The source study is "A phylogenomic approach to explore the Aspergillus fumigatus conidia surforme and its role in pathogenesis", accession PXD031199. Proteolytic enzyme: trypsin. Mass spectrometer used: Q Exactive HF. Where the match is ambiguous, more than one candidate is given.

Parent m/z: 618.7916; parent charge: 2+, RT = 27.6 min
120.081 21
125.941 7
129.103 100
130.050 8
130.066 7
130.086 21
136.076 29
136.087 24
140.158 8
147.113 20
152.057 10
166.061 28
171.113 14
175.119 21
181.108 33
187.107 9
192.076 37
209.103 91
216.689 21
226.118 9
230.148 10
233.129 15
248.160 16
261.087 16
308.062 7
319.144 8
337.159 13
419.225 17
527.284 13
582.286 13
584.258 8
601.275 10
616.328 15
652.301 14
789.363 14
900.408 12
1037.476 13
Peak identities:
147.113 y(1) +K
248.160 y(2) +T
419.225 y(4) +GN
582.286 y(5) +Y
900.408 y(8) +GFN
209.103 b(2) +AH
337.159 b(3) +Q
129.103 y(1)-H2O
130.086 y(1)-NH3
230.148 y(2)-H2O
319.144 b(6)-H2O++
181.108 a(2)
120.081 Imm-F
136.076 Imm-Y
Best candidate: AHQGFNYGNTK
ID confidence: 99%
Also possible: none close
Mods: none
Molecular formula: C54H77N17O17
Calculated mass: 1235.5683 Da
Explained intensity: 55%
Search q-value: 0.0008
Residues the ladder does not order: A1-H2, G4-N6, G8-N9